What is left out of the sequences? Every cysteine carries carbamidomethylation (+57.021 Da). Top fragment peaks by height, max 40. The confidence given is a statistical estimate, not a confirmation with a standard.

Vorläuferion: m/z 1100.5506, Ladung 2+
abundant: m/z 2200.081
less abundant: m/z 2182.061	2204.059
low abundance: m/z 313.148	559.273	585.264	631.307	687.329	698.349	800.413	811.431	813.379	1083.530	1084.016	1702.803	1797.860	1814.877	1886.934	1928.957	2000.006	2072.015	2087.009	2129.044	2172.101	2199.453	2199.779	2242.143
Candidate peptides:
* AEKVSVDAGRGGGESLQEASPR	fairly confident
Molecular formula: C89H150N30O35
Monoisotopic mass: 2199.0880 Da
Intensity explained: 64%
Organism: Homo sapiens
Observed mass: 2199.087 Da
What each peak is: 2200.081 (prec+), 2129.044 (y21+), 559.273 (y5+), 1928.957 (b20+), 687.329 (y6+), 2000.006 (y20+), 800.413 (b8+)

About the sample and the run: Material from Homo sapiens was analysed. The study asks how hypoxia promotes glycolysis beyond HIF-1-driven transcription of glycolytic enzymes. Rate-limiting glycolytic enzymes were immunoprecipitated from Caco-2 intestinal epithelial cells kept in normoxia or hypoxia (1% O2), and their interactomes were analysed by mass spectrometry. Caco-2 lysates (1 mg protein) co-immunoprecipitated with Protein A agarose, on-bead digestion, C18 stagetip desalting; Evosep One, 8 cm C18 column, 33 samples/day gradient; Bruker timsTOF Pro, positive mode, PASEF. Experimental condition: strain: Caco-2; material: cells. The digestion used trypsin. Where isotope peaks gave a fragment's charge, it was converted to its singly charged m/z.